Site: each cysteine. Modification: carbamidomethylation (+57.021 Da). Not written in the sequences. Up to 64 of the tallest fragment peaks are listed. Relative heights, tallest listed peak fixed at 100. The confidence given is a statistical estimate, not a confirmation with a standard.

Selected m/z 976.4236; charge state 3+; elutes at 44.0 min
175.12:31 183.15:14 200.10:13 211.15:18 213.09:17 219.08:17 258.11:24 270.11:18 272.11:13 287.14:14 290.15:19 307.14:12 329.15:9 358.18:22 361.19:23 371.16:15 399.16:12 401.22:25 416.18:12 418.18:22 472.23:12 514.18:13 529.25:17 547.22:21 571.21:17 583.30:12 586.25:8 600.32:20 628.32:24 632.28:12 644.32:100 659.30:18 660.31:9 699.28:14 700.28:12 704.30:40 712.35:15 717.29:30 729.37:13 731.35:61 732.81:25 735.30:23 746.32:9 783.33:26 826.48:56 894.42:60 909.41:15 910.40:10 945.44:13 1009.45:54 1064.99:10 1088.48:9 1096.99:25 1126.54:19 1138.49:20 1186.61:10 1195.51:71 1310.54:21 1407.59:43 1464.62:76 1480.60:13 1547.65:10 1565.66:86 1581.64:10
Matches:
* MSAQESTPIM[Oxidation]NGVTGPDGEDYSPWADR (0.99)
PTMs: oxidation on M10 | Precursor error: +3.6 ppm | Intensity explained: 79% | Bonds covered: 18 of 26 | Protein match: BAR/IMD domain-containing adapter protein 2 (BAIAP2, Q9UQB8) | Position in protein: 290-316 | Taxon: Homo sapiens | Order not shown by the fragments: M1-S2, A3-Q4, S6-T7, P8-I9, M10-V13, P23-W24
Ion assignments: 175.12 y(1); 183.15 internal-PI-CO; 200.10 internal-AQ; 211.15 internal-PI; 213.09 internal-PD; 219.08 b(2); 258.11 internal-QE; 270.11 internal-GPD; 272.11 b(3)-H2O; 287.14 internal-SAQ; 290.15 y(2); 329.15 internal-AQE; 358.18 internal-PIM[Oxidation]; 361.19 y(3); 371.16 internal-TGPD; 399.16 internal-PDGE; 416.18 internal-SAQE; 418.18 b(4); 472.23 internal-PIM[Oxidation]N; 514.18 internal-PDGED; 529.25 y(4)-H2O; 547.22 b(5); 628.32 internal-PIM[Oxidation]NGV; 644.32 y(5); 704.30 y(12) 2+; 717.29 b(7)-H2O; 731.35 y(6); 732.81 y(13) 2+; 735.30 b(7); 783.33 y(14) 2+; 894.42 y(7); 945.44 b(9); 1009.45 y(8); 1064.99 y(20)-CH4SO 2+; 1088.48 y(20)-NH3 2+; 1096.99 y(20) 2+; 1138.49 y(9); 1195.51 y(10); 1310.54 y(11); 1407.59 y(12); 1464.62 y(13); 1547.65 y(14)-H2O; 1565.66 y(14)

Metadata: The sample is from Homo sapiens. Protease for the digest: trypsin. Spectra were acquired by HCD fragmentation.